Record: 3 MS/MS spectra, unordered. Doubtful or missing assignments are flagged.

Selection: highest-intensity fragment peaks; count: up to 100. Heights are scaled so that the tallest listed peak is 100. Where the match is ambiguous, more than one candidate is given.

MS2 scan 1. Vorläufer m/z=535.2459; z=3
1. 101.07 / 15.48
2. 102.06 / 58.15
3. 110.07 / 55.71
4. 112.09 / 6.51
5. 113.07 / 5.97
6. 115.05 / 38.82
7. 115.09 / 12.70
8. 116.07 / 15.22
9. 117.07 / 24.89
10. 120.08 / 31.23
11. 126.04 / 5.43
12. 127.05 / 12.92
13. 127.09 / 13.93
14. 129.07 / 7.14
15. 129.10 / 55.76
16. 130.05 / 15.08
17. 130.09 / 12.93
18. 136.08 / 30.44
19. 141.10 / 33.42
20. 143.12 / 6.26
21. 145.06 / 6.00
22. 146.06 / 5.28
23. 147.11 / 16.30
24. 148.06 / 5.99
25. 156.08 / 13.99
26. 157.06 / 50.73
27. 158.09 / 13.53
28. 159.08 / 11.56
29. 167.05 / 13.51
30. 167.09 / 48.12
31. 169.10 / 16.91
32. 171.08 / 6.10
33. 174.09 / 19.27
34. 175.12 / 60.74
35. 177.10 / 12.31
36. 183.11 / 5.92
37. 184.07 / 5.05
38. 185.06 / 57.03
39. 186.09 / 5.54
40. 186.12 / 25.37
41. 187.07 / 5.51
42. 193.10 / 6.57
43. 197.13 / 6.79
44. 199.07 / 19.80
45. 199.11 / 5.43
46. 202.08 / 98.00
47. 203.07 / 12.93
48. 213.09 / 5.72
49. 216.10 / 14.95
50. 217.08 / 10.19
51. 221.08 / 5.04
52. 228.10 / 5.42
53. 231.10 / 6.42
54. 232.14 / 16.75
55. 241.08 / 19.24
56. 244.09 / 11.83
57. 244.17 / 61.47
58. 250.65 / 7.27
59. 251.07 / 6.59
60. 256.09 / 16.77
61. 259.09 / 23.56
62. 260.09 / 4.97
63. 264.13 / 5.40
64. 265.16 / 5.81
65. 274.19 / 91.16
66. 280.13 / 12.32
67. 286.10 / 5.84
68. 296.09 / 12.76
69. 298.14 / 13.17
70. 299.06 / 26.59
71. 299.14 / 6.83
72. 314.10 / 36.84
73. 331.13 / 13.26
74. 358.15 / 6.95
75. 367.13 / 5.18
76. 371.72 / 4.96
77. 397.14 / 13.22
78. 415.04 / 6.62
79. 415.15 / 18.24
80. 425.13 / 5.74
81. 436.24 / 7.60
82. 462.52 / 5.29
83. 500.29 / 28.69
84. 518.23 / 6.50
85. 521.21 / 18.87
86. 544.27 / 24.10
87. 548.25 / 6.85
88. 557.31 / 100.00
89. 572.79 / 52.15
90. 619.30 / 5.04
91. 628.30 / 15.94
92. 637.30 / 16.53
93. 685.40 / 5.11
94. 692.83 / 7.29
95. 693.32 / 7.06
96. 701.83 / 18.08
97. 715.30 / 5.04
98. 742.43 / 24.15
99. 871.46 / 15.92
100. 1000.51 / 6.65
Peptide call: SNEEGSEE(+57.02)KGPEVR
Match confidence: 45%
Close rivals: SNEEGSEEK(+57.02)GPEVR (40%)
Positional isomers that this scan does not fully resolve.
Species: Homo sapiens
What each peak is for the leading candidate:
immonium E: 102.06
immonium R-17: 112.09
y(1)-17: 158.09
a(2): 174.09
y(1): 175.12
b(2)-18: 184.07
b(2)-17: 185.06
b(2): 202.08
y(4)^2: 250.65
y(2): 274.19
b(3)-17: 314.10
b(3): 331.13
y(7)^2: 436.24
y(4): 500.29
y(9)^2: 544.27
y(5): 557.31
y(10)^2: 572.79
y(11)-18^2: 628.30
y(11)^2: 637.30
y(6): 685.40
y(12)-18^2: 692.83
y(12)-17^2: 693.32
y(12)^2: 701.83
y(7): 871.46
y(8): 1000.51

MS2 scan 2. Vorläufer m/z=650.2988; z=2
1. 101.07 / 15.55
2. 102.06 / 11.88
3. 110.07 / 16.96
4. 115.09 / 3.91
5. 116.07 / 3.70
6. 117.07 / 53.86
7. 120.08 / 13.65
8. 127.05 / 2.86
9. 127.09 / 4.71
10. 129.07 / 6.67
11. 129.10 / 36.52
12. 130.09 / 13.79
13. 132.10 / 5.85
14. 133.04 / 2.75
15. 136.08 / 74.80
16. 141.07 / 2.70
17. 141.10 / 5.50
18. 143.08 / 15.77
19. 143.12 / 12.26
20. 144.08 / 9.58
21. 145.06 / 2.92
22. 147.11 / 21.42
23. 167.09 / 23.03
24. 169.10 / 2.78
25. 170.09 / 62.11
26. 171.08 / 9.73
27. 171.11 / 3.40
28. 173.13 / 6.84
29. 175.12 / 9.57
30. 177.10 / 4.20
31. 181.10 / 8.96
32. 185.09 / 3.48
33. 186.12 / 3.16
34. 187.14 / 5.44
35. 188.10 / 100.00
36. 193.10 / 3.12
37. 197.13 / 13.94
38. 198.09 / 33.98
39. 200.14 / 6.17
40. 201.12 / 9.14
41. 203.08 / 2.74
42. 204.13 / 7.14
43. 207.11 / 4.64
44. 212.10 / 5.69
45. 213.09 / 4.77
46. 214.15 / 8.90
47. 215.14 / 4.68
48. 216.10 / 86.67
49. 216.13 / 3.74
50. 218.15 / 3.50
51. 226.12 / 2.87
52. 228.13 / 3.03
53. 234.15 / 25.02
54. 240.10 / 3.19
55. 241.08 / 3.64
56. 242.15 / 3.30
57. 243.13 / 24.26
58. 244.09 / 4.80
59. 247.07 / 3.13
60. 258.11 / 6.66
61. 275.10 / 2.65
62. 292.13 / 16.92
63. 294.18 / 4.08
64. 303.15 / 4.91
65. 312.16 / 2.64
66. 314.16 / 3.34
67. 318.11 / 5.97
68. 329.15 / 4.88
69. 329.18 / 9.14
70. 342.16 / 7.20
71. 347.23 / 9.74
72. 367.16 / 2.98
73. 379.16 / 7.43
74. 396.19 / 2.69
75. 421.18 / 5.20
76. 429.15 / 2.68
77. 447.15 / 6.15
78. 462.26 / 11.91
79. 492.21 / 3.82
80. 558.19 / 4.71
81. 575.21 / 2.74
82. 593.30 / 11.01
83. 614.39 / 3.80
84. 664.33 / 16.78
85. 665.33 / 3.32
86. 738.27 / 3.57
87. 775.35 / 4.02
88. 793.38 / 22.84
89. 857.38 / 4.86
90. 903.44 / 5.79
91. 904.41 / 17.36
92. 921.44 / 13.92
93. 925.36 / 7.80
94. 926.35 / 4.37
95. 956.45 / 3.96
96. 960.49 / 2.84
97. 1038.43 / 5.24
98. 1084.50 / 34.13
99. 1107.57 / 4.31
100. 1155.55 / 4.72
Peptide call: (+57.02)-SAYQEAMDISK
Match confidence: 85%
Cleavages seen: 10 of 10
Species: Homo sapiens
What each peak is:
immonium Q: 101.07
immonium E: 102.06
a(1): 117.07
y(1)-18: 129.10
y(1)-17: 130.09
immonium Y: 136.08
b(1): 145.06
y(1): 147.11
internal IS-28: 173.13
a(2): 188.10
b(2)-18: 198.09
internal IS: 201.12
internal AM: 203.08
b(2): 216.10
y(2)-18: 216.13
y(2): 234.15
internal QE-18: 240.10
internal MD: 247.07
internal QE: 258.11
internal YQ: 292.13
internal AMD: 318.11
internal QEA: 329.15
y(3): 347.23
b(3): 379.16
internal YQE: 421.18
internal EAMD: 447.15
y(4): 462.26
internal AYQE: 492.21
y(5): 593.30
y(6): 664.33
y(7): 793.38
y(8)-17: 904.41
y(8): 921.44
y(9): 1084.50
y(10): 1155.55

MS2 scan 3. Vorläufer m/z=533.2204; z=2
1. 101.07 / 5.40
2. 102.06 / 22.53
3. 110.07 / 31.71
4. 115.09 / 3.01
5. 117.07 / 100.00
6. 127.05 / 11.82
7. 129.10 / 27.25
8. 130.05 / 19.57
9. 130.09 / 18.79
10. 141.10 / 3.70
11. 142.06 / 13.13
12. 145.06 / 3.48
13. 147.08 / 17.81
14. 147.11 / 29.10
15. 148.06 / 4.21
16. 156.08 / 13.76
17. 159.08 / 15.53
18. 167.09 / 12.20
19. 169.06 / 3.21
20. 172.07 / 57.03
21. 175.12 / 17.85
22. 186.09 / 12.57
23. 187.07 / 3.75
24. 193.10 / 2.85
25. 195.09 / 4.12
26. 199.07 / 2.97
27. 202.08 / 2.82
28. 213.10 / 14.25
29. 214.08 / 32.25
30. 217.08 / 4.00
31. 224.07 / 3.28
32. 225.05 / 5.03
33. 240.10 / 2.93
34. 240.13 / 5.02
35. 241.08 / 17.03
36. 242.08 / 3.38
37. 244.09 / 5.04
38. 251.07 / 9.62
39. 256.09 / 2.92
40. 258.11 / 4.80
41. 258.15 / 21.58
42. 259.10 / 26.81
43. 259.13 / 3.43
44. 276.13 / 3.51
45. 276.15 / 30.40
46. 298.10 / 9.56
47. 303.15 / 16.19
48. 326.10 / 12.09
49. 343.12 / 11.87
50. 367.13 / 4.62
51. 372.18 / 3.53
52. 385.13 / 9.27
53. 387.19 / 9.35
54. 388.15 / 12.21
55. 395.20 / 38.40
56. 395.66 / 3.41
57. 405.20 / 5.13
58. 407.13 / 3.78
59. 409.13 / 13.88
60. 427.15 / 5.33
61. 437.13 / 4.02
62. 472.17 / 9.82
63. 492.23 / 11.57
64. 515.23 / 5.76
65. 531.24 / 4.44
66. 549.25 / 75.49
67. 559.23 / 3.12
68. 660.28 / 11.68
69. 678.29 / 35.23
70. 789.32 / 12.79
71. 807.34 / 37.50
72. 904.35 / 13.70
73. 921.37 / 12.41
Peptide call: (+57.02)-SNEEGSEEK
Match confidence: 90%
Cleavages seen: 8 of 8
Species: Homo sapiens
What each peak is:
immonium E: 102.06
a(1): 117.07
y(1)-18: 129.10
y(1)-17: 130.09
b(1): 145.06
y(1): 147.11
internal EG-28: 159.08
internal EG-18: 169.06
internal EG: 187.07
internal SE-18: 199.07
internal SE: 217.08
b(2)-17: 242.08
internal NE: 244.09
y(2)-18: 258.15
b(2): 259.10
y(2)-17: 259.13
y(2): 276.15
y(3)-18: 387.19
b(3): 388.15
y(7)-17^2: 395.66
y(3): 405.20
y(4): 492.23
y(5)-18: 531.24
y(5): 549.25
y(6)-18: 660.28
y(6): 678.29
y(7)-18: 789.32
y(7): 807.34
y(8)-17: 904.35
y(8): 921.37

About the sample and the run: Sample origin: Homo sapiens. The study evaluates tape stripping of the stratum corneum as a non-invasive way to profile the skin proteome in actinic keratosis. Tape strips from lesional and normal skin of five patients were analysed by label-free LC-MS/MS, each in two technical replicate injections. The protease here was trypsin. The instrument was Q Exactive, and the fragmentation method was HCD.